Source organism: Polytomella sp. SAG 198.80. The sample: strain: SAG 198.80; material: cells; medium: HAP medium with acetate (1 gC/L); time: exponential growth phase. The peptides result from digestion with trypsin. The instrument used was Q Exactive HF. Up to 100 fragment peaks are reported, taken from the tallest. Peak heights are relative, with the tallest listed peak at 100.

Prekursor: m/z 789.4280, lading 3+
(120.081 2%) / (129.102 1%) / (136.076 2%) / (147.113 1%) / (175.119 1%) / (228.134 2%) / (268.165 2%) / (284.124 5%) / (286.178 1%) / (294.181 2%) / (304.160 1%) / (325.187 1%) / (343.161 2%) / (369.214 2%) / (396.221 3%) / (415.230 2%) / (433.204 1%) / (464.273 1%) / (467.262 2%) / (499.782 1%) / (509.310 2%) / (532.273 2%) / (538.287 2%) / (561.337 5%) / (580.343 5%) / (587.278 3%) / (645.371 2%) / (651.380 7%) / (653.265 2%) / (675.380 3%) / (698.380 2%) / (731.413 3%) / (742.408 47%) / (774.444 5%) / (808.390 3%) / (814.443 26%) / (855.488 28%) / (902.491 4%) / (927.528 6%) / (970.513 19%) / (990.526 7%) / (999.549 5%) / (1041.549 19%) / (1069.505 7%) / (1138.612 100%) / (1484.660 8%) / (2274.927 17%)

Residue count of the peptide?
Its length is 23 residues.

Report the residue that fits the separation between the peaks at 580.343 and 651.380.
Peak-to-peak difference 71.037; matches alanine (A), residue mass 71.037.

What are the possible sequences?
APVGAALAYIAETPADLPLVEER
Confidence in the match: almost certain, 99%

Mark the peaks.
1138.612 y10, 742.408 y6, 855.488 y7, 814.443 b9, 970.513 y8, 1041.549 y9, 651.380 b8, 927.528 b10, 580.343 b7, 284.124 PAD internal, 396.221 b5, 509.310 PVGAAL internal, 467.262 b6, 532.273 y4, 268.165 b3, 228.134 VGA internal, 136.076 Y immonium, 175.119 y1, 325.187 b4, 304.160 y2, 433.204 y3

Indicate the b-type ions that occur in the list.
b3, b4, b5, b6, b7, b8, b9 and b10.

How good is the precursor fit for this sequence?
m/z calculated: 789.4249. Resulting error: +3.9 ppm.